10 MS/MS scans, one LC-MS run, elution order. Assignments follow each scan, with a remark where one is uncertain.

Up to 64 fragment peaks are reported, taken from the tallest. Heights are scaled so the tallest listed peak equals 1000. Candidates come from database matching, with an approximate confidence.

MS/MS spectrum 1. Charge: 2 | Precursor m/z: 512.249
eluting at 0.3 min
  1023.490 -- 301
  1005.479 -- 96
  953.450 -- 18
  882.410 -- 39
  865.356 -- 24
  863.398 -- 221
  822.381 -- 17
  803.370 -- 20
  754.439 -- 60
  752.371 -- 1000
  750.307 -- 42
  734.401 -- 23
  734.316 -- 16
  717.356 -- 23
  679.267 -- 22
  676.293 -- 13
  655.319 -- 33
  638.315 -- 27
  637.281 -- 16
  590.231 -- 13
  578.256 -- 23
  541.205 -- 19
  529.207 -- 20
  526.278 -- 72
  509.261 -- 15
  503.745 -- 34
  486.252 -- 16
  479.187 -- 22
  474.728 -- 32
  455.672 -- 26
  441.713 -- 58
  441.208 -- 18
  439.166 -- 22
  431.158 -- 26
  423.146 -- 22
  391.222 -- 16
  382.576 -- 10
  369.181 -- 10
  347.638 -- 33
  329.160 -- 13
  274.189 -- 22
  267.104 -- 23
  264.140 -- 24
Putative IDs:
#1 AAEPEHDVR - firm, 98%
Share of listed intensity explained: 68%
Peak labels:
  274.189 y2
  526.278 y4
  655.319 y5
  752.371 y6
  441.208 y7²⁺
  369.181 b4
  750.307 b7
  863.398 y7-H2O
  1023.490 precursor
  479.187 int. PEHD
  578.256 int. PEHDV

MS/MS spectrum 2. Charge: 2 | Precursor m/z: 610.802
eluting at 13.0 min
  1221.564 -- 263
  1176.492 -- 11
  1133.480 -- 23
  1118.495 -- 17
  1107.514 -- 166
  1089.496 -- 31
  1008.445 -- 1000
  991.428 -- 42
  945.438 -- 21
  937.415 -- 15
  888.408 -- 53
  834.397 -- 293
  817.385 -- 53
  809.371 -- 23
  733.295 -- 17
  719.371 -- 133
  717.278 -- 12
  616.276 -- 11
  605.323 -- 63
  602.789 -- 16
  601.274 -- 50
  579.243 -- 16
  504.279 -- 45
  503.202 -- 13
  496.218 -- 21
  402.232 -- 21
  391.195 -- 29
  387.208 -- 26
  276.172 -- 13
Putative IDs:
#1 IVC(pam)DNTLDTR - fair, 75%
Peak labels:
  391.195 y3
  504.279 y4
  605.323 y5
  719.371 y6
  834.397 y7
  1008.445 y8
  1107.514 y9
  387.208 b3
  616.276 b5
  945.438 b8
  496.218 y8-NH3²⁺
  1089.496 y9-H2O

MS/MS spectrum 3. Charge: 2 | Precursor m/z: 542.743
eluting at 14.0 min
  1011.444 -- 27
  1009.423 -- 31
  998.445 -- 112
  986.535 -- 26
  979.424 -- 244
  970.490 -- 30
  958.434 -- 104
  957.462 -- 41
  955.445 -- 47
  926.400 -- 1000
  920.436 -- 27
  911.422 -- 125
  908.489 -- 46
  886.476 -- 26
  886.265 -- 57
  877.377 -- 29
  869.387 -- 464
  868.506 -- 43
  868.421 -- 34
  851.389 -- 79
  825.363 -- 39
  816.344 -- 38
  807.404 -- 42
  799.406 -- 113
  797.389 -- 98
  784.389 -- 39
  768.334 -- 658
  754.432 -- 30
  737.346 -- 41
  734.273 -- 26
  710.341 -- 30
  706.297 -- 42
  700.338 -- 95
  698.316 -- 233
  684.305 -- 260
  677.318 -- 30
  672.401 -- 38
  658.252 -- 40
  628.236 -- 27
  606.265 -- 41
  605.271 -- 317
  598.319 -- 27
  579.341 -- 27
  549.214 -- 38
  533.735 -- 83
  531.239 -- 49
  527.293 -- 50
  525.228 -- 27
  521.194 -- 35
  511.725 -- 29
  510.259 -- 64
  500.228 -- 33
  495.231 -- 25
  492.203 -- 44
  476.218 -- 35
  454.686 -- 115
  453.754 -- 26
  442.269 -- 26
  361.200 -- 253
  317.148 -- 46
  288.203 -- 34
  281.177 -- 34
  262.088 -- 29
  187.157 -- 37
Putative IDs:
#1 SAGTYEDWR - firm, 99%
Share of listed intensity explained: 51%
Peak labels:
  361.200 y2
  476.218 y3
  605.271 y4
  768.334 y5
  869.387 y6
  926.400 y7
  317.148 b4
  979.424 y8-H2O
  533.735 precursor-H2O²⁺

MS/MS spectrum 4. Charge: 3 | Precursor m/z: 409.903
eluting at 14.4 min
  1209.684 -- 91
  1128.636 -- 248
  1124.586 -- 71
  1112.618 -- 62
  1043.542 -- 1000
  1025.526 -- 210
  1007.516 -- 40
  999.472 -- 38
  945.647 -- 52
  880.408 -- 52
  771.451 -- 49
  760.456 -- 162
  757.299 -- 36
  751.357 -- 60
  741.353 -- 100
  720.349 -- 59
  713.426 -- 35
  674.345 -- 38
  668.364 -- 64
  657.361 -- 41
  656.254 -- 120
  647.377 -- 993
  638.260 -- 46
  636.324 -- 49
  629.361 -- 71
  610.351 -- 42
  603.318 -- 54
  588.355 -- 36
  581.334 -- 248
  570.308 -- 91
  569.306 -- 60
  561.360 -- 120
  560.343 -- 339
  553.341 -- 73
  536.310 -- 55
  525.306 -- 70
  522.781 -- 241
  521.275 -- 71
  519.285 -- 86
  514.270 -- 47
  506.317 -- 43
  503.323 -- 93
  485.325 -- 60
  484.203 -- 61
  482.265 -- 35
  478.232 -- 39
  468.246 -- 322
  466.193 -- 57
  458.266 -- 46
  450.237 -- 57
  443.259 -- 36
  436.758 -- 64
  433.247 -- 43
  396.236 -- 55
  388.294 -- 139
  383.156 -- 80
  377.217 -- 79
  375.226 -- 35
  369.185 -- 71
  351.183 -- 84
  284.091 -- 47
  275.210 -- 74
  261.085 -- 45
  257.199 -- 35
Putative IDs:
#1 VLS(-h2o)GELSGDLKK - tentative, 45%
#2 VLSGE(-h2o)LSGDLKK - tentative, 40%
The peaks do not settle the modification site.
Peak labels (top candidate):
  275.210 y2
  388.294 y3
  503.323 y4
  560.343 y5
  647.377 y6
  760.456 y7
  1128.636 y11
  468.246 b5
  581.334 b6
  668.364 b7
  257.199 y2-H2O
  629.361 y6-H2O
  450.237 b5-H2O
  553.341 a6

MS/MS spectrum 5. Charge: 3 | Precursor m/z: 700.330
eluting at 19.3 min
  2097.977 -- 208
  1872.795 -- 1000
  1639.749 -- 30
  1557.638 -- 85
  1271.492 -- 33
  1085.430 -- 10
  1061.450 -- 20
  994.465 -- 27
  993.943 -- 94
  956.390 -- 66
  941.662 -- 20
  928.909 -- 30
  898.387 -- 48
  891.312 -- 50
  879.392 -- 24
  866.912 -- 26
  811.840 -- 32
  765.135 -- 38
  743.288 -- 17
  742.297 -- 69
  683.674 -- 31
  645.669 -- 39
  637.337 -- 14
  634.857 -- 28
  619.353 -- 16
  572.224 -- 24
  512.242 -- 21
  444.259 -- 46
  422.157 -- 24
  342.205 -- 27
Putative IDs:
#1 LIDTVDKTQEDVDDYDSK - good, 90%
Share of listed intensity explained: 60%
Peak labels:
  512.242 y4
  742.297 y6
  956.390 y8
  1085.430 y9
  1557.638 y13
  879.392 y15²⁺
  1872.795 y16
  342.205 b3
  866.912 b15-H2O²⁺

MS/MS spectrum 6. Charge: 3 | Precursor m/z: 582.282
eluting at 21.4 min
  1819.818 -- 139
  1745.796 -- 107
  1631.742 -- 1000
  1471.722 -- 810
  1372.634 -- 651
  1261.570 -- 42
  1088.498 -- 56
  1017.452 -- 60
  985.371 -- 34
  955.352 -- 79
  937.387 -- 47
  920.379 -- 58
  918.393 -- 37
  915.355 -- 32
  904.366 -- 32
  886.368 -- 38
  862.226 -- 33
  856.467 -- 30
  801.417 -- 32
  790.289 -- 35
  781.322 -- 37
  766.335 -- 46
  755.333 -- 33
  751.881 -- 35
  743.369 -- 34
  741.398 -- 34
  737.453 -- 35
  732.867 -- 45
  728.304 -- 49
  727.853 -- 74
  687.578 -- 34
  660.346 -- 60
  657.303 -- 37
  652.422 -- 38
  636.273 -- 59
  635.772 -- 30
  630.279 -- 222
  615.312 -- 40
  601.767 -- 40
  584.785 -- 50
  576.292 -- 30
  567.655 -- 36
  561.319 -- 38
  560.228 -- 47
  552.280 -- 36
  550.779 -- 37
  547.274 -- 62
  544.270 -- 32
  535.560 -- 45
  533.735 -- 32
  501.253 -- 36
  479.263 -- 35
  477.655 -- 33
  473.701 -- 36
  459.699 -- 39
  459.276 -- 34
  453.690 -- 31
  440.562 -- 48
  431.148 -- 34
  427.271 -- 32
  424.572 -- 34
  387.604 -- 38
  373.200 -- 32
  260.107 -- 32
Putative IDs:
#1 IC(cam)VLGNAVHC(cam)E(me)MAEK - tentative, 40%
#2 IC(cam)VLGNAVHC(cam)EMAE(me)K - tentative, 40%
The peaks do not settle the modification site.
Peak labels (top candidate):
  781.322 y6
  918.393 y7
  459.699 y7²⁺
  1017.452 y8
  1088.498 y9
  601.767 y10²⁺
  630.279 y11²⁺
  1372.634 y12
  1471.722 y13
  1631.742 y14
  727.853 y13-NH3²⁺
  260.107 int. C(cam)V

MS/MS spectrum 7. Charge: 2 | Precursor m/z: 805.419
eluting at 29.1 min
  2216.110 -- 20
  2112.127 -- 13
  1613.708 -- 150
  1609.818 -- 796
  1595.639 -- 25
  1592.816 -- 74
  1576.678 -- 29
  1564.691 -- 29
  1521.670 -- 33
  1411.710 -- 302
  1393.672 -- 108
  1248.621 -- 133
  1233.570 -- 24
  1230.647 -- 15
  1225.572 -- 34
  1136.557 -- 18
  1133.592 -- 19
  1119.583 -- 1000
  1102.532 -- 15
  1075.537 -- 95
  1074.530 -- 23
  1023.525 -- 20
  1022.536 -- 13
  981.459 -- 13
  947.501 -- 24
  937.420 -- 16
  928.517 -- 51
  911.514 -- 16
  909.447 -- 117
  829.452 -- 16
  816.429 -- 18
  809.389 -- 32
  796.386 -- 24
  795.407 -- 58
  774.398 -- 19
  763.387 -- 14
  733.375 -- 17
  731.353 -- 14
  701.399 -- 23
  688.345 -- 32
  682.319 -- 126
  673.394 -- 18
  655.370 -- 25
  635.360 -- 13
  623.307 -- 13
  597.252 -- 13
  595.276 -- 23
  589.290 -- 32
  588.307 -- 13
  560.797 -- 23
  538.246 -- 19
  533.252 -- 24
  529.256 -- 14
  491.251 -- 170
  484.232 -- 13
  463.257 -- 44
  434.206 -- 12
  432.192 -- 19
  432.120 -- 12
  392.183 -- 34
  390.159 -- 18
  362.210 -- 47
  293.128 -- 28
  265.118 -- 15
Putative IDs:
#1 VVYEPINLSQQ(deam)YR - tentative, 50%
#2 VVYEPINLSQ(deam)QYR - tentative, 45%
The peaks do not settle the modification site.
Peak labels (top candidate):
  595.276 y4
  682.319 y5
  795.407 y6
  909.447 y7
  1022.536 y8
  1119.583 y9
  1248.621 y10
  1411.710 y11
  362.210 b3
  491.251 b4
  588.307 b5
  701.399 b6
  928.517 b8
  1393.672 y11-H2O
  463.257 a4
  673.394 a6
  392.183 int. VYE

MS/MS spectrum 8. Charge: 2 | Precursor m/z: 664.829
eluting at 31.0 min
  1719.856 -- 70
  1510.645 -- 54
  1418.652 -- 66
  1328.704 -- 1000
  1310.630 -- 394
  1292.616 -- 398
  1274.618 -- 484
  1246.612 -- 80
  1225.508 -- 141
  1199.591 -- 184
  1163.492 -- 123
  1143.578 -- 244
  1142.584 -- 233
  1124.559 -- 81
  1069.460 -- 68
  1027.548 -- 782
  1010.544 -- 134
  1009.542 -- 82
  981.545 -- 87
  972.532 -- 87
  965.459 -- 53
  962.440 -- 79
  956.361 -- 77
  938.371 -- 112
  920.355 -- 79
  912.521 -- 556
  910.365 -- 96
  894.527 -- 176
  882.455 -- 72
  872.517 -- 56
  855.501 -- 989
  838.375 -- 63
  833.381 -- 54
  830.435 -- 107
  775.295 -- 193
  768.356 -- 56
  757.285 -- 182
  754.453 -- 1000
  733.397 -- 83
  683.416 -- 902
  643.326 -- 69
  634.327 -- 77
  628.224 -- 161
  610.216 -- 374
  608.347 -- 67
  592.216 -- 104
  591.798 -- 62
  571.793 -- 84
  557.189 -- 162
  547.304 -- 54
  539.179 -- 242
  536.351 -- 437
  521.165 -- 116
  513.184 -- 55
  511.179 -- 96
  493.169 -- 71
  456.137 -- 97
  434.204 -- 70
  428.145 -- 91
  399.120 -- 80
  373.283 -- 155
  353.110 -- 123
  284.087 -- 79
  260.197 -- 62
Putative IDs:
#1 EGDN(deam)GTAFYIIK - firm, 99%
Share of listed intensity explained: 53%
Peak labels:
  260.197 y2
  373.283 y3
  536.351 y4
  683.416 y5
  754.453 y6
  855.501 y7
  912.521 y8
  1027.548 y9
  1142.584 y10
  571.793 y10²⁺
  1199.591 y11
  956.361 b9
  1069.460 b10
  1009.542 y9-H2O
  1124.559 y10-H2O
  591.798 y11-NH3²⁺
  284.087 b3-H2O
  399.120 b4-H2O
  456.137 b5-H2O
  557.189 b6-H2O
  628.224 b7-H2O
  775.295 b8-H2O
  1143.578 y10+i

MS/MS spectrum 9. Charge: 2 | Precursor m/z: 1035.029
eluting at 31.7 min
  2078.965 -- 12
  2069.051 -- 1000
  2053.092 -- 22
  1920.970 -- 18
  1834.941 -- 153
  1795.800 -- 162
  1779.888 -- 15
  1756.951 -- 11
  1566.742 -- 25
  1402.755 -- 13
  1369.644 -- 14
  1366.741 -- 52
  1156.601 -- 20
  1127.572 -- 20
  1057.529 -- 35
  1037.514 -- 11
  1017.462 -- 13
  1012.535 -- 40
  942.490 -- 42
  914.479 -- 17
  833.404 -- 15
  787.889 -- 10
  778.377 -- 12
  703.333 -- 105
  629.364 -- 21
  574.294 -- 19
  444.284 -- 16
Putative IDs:
#1 FSPIEEPLVDPTN(deam)GQPVTK - good, 85%
Share of listed intensity explained: 80%
Peak labels:
  444.284 y4
  629.364 y6
  942.490 y9
  1057.529 y10
  1156.601 y11
  1366.741 y13
  1834.941 y17
  574.294 b5
  703.333 b6
  1012.535 b9
  1127.572 b10
  2069.051 precursor

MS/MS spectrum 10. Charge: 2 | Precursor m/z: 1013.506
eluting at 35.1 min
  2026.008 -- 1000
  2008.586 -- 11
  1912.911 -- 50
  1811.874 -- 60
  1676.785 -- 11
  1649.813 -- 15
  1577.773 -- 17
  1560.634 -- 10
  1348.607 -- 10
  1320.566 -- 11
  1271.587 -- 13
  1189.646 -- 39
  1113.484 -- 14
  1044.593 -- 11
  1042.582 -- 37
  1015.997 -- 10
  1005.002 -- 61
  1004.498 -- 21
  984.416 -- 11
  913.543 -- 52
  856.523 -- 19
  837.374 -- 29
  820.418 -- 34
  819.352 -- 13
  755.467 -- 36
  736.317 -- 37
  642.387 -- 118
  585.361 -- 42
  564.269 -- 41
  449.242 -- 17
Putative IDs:
#1 ITYAN(deam)GDTFEGTIGPDLLK - firm, 99%
Share of listed intensity explained: 93%
Peak labels:
  585.361 y5
  642.387 y6
  755.467 y7
  856.523 y8
  913.543 y9
  1042.582 y10
  1189.646 y11
  1577.773 y15
  1811.874 y17
  1912.911 y18
  449.242 b4
  564.269 b5
  736.317 b7
  837.374 b8
  984.416 b9
  1113.484 b10
  819.352 b8-H2O
  1004.498 precursor-H2O²⁺
  1005.002 precursor-NH3²⁺
  2026.008 precursor

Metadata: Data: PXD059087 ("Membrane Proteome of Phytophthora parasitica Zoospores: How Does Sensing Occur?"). Origin (species): Phytophthora nicotianae. Protease for the digest: trypsin. Mass spectrometer used: timsTOF Pro.